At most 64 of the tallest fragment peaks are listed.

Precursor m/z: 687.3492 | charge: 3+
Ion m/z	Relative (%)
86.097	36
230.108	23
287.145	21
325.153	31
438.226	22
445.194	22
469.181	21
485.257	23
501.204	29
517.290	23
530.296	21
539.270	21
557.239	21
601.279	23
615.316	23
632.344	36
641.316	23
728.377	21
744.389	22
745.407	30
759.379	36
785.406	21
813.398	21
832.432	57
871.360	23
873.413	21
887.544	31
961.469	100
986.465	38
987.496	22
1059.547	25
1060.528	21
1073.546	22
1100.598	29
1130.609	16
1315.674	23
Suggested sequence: WIDISLEEIESIDQEIK
Certainty: highly likely
Modified residues: none; Error: -5.0 ppm; Bond coverage: 6 of 16; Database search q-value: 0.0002
Peak identities: 517.290 (y4) | 745.407 (y6) | 832.432 (y7) | 961.469 (y8) | 615.316 (b5) | 986.465 (b8) | 728.377 (y6-NH3) | 485.257 (int. LEEI) | 86.097 (immonium L/I)

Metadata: The analysed material came from Homo sapiens. Proteins were digested with trypsin. The mass spectrometer was TripleTOF 5600.